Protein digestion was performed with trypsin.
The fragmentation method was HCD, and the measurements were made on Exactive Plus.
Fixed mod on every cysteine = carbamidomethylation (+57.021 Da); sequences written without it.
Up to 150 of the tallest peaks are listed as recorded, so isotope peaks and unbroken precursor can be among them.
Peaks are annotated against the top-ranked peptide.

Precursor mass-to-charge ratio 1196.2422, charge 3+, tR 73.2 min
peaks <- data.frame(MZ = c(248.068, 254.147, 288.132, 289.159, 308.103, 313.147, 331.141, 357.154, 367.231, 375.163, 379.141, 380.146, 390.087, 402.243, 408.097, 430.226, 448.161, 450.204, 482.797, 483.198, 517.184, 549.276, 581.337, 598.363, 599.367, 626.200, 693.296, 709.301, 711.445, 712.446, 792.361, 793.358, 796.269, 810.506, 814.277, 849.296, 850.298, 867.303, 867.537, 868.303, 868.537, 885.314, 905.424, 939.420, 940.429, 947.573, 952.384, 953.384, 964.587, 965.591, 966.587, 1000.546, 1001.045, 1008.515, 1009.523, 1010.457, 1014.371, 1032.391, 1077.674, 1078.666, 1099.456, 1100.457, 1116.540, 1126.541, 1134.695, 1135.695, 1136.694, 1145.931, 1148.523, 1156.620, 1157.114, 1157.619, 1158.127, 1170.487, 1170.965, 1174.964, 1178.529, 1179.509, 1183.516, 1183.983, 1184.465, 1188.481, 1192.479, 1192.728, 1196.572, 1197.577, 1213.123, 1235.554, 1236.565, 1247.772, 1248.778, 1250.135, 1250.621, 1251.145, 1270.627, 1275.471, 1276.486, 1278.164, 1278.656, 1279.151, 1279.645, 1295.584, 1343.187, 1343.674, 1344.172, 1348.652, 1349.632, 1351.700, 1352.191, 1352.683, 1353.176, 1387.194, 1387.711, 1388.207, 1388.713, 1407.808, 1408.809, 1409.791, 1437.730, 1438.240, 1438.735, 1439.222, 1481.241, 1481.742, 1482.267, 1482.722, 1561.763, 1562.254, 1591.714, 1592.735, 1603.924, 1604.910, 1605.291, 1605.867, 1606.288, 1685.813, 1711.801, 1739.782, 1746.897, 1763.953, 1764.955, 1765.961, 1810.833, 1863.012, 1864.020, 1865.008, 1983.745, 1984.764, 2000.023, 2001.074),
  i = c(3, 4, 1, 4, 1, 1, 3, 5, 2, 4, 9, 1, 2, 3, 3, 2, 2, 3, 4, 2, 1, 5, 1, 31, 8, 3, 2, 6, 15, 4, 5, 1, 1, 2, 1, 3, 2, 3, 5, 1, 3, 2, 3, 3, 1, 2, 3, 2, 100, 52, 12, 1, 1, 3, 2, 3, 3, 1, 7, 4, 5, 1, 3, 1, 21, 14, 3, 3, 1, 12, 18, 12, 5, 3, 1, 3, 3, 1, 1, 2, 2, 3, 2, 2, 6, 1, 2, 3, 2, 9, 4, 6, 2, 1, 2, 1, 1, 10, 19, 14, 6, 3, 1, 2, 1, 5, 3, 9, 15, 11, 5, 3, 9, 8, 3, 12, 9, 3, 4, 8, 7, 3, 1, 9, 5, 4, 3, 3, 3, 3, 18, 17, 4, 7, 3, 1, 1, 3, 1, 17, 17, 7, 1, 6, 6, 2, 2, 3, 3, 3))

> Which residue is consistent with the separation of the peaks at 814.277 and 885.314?
The gap amounts to 71.037; the matching residue is alanine (A) at residue mass 71.037.

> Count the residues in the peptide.
Its length is 33 residues.

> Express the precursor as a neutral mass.
It is 3585.705 Da, since (m/z − 1.00728) × 3 gives that value.

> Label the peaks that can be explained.
289.159 y2 +NR, 402.243 y3 +I, 598.363 y5 +PV, 711.445 y6 +L, 810.506 y7 +V, 867.537 y8 +G, 964.587 y9 +P, 482.797 y9++, 1077.674 y10 +L, 1134.695 y11 +G, 1247.772 y12 +L, 1407.808 y13 +C, 1603.924 y15 +PV, 1763.953 y16 +C, 1863.012 y17 +V, 1000.546 y18++ +H, 1156.620 y21++ +PNT, 1278.164 y24++ +GGE, 1351.700 y25++ +F, 1387.194 y26++ +A, 1437.730 y27++ +T, 1481.241 y28++ +S, 379.141 b3 +AFC, 626.200 b5 +SC, 814.277 b7 +ST, 885.314 b8 +A, 1032.391 b9 +F, 1275.471 b12 +GGE, 1983.745 b18, 581.337 y5-NH3, 947.573 y9-NH3, 1343.187 y25-NH3++, 448.161 b4-H2O, 796.269 b7-H2O, 867.303 b8-H2O, 1014.371 b9-H2O, 248.068 int CS, 254.147 int PGV, 308.103 int FC, 313.147 int PNT, 331.141 int CLG, 357.154 int VCP, 367.231 int LPGV, 390.087 int CSC-H2O, 408.097 int CSC, 450.204 int PNTH, 517.184 int CPVC, 549.276 int PNTHV, 709.301 int PNTHVC, 380.146 b3 isotope, 599.367 y5 isotope, 712.446 y6 isotope, 868.303 b8-H2O isotope, 868.537 y8 isotope, 965.591 y9 isotope, 966.587 y9 2nd isotope, 1001.045 y18++ isotope, 1135.695 y11 isotope, 1136.694 y11 2nd isotope, 1157.114 y21++ isotope, 1157.619 y21++ 2nd isotope, 1158.127 y21++ 3rd isotope, 1248.778 y12 isotope, 1278.656 y24++ isotope, 1279.151 y24++ 2nd isotope, 1279.645 y24++ 3rd isotope, 1352.191 y25++ isotope, 1352.683 y25++ 2nd isotope, 1353.176 y25++ 3rd isotope, 1408.809 y13 isotope, 1438.240 y27++ isotope, 1438.735 y27++ 2nd isotope, 1764.955 y16 isotope, 1765.961 y16 2nd isotope, 1864.020 y17 isotope, 1865.008 y17 2nd isotope, 1984.764 b18 isotope

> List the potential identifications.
{"AFCSCSTAFGGEPNTHVCPVCLGLPGVLPVINR": "almost certain, 99%"}

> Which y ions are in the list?
y2, y3, y5, y6, y7, y8, y9, y10, y11, y12, y13, y15, y16, y17, y18, y21, y24, y25, y26, y27 and y28.